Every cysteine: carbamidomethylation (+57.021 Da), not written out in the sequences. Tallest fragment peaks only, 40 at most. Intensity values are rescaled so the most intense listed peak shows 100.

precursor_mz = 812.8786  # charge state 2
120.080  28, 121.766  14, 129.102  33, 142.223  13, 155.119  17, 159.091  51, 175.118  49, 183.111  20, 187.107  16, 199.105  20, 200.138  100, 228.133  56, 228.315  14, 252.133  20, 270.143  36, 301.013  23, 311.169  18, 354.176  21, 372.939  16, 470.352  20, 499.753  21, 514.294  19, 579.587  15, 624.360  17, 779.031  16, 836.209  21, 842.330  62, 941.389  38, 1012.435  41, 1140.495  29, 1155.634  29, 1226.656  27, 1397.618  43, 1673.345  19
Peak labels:
m/z 175.118: y1
m/z 842.330: y6
m/z 941.389: y7
m/z 1012.435: y8
m/z 1140.495: y9
m/z 1397.618: y12
m/z 228.133: b2
m/z 354.176: b4-H2O
m/z 200.138: a2
m/z 120.080: imm F
Proposed peptide: NISGLQAVACECFR
Match probability: 90%
Modified residues: only the fixed ones
Formula: C67H109N21O22S2
Theoretical neutral mass: 1623.7497 Da
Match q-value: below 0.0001
Protein match: Putative Transcriptional regulator, Crp/Fnr family (NITMOv2_3278, A0A0K2GFE2)
Species: Nitrospira moscoviensis

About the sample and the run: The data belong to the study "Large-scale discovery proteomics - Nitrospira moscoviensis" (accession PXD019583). The sample originates from Nitrospira moscoviensis. Sample conditions: run type: fraction series; strain: M-1; genome: NZ_CP011801.1; material: cells; medium: NOB mineral salts medium with nitrite; setting: membrane bioreactor, steady state; extract: soluble protein fraction, high pH reversed-phase fractionated; fraction: high pH fraction 8. Proteolysis was carried out with trypsin. Instrument | Q Exactive.